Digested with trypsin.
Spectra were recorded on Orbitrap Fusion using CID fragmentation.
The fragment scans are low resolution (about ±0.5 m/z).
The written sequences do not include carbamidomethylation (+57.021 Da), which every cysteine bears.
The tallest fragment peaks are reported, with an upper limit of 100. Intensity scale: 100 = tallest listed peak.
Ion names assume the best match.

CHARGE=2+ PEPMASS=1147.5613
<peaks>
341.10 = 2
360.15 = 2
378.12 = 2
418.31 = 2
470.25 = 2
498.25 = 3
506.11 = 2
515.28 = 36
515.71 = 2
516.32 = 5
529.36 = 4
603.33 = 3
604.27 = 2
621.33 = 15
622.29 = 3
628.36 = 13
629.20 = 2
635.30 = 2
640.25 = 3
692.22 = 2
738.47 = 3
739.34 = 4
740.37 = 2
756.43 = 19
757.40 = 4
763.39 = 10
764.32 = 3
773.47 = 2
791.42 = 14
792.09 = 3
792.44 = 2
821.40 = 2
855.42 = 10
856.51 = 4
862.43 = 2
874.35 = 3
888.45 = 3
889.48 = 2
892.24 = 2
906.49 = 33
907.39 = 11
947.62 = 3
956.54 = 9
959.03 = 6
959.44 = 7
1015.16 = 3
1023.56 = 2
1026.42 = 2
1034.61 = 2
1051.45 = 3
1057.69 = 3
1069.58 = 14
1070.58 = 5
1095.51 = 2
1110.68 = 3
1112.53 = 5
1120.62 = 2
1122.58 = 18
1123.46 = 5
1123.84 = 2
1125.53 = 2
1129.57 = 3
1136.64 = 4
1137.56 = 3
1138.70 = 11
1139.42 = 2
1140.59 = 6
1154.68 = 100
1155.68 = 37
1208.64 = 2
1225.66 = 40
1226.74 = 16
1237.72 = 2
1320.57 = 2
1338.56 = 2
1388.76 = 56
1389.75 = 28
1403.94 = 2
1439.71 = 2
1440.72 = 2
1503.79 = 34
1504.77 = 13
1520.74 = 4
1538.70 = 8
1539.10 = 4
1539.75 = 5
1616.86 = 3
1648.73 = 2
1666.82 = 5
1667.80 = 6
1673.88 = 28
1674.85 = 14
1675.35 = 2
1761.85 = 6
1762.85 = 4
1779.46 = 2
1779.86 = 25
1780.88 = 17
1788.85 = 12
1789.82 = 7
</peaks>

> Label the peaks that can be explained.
{"418.31": "y(4)", "515.28": "y(5) +P", "628.36": "y(6) +L", "756.43": "y(7) +Q", "855.42": "y(8) +V", "956.54": "y(9) +T", "1057.69": "y(10) +T", "529.36": "y(10) 2+", "1154.68": "y(11) +P", "1225.66": "y(12) +A", "1388.76": "y(13) +Y", "1503.79": "y(14) +D", "1616.86": "y(15) +I", "1673.88": "y(16) +G", "1788.85": "y(17) +D", "621.33": "b(5)", "791.42": "b(7) +GI", "906.49": "b(8) +D", "1069.58": "b(9) +Y", "1140.59": "b(10) +A", "1338.56": "b(12) +PT", "1439.71": "b(13) +T", "1538.70": "b(14) +V", "1666.82": "b(15) +Q", "1779.86": "b(16) +L", "498.25": "y(5)-NH3", "738.47": "y(7)-H2O", "739.34": "y(7)-NH3", "1136.64": "y(11)-H2O", "360.15": "b(3)-H2O", "603.33": "b(5)-H2O", "773.47": "b(7)-H2O", "888.45": "b(8)-H2O", "1051.45": "b(9)-H2O", "1122.58": "b(10)-H2O", "1520.74": "b(14)-H2O", "1761.85": "b(16)-H2O", "763.39": "a(7)", "1112.53": "a(10)", "1138.70": "parent-H2O 2+", "622.29": "b(5) 13C", "629.20": "y(6) 13C", "740.37": "y(7)-NH3 13C", "757.40": "y(7) 13C", "856.51": "y(8) 13C", "907.39": "b(8) 13C", "1070.58": "b(9) 13C", "1155.68": "y(11) 13C", "1226.74": "y(12) 13C", "1389.75": "y(13) 13C", "1440.72": "b(13) 13C", "1504.77": "y(14) 13C", "1667.80": "b(15) 13C", "1674.85": "y(16) 13C", "1780.88": "b(16) 13C", "1789.82": "y(17) 13C"}

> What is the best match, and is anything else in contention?
  FTEKDGIDYAPTTVQLPGGER (near certain)

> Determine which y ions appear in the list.
y4, y5, y6, y7, y8, y9, y10, y11, y12, y13, y14, y15, y16 and y17.